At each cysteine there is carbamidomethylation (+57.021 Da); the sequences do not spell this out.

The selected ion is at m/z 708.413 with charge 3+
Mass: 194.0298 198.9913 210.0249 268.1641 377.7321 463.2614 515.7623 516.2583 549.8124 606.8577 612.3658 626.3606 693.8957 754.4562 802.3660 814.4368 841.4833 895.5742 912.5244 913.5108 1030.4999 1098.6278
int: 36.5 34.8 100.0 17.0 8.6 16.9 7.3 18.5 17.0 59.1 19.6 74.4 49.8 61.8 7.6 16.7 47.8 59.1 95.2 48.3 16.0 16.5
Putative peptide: ARKEVIVSSGAIASPQLLQR
Estimated probability: 0.60
Runners-up: another sequence or form (prob. 0.40)
Fragment matches:
377.73 y6^2
549.81 b11^2
754.46 y6
841.48 y7
912.52 y8
1098.63 b11

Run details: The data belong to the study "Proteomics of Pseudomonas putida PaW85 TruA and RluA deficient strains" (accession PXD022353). The sample is from Pseudomonas putida KT2440. The sample: strain: PaW85 (KT2440 isogenic); material: whole cells; genotype: wild type; medium: M9 glucose + casamino acids; time: mid-log phase. The protease used was trypsin. Acquisition was done on LTQ Orbitrap XL.